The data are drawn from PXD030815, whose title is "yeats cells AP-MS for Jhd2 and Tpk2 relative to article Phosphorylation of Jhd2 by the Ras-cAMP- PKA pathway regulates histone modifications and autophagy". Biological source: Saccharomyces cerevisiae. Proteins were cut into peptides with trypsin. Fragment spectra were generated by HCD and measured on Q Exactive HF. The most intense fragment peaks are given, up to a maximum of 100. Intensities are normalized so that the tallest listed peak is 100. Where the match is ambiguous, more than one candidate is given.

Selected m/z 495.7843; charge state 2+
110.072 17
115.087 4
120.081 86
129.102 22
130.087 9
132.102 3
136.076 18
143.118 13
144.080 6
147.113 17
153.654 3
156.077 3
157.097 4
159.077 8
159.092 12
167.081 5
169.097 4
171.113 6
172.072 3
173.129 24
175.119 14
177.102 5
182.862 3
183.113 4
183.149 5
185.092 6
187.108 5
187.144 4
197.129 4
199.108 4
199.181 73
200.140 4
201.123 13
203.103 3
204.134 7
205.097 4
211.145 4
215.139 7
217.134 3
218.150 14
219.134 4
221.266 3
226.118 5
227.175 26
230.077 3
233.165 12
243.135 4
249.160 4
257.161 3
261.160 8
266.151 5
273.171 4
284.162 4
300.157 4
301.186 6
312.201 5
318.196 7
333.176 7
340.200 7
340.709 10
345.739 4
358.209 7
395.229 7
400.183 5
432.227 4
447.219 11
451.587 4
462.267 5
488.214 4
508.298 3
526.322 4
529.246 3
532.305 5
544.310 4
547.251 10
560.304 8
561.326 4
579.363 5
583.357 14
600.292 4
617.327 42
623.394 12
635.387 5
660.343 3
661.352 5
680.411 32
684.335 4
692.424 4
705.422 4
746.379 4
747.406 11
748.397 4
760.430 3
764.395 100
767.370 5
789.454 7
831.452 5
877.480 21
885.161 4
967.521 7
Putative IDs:
1. ILFGLNDAK	99%
PTMs: none
Molecular formula: C46H75N11O13
Calculated mass: 989.5546 Da
Error: -0.5 ppm
Explained intensity: 53%
Cleavages seen: 8 of 8
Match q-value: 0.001
Organism: Saccharomyces cerevisiae
Measured neutral mass: 989.554 Da
Cleavage: one end was not made by the enzyme
Order not fixed by the main ion series: none
What each peak is: 764.395 y7; 120.081 Imm-F; 199.181 a2; 617.327 y6; 227.175 b2; 129.102 y1-H2O; 877.480 y8; 147.113 y1; 218.150 y2; 143.118 internal GL-CO; 201.123 y2-NH3; 233.165 internal LF-CO; 447.219 y4; 130.087 y1-NH3; 560.304 y5; 261.160 internal LF; 333.176 y3; 171.113 internal GL; 400.183 internal GLND; 177.102 internal FG-CO; 746.379 y7-H2O; 200.140 y2-H2O; 205.097 internal FG; 300.157 y6-H2O²⁺; 432.227 internal FGLN; 230.077 internal ND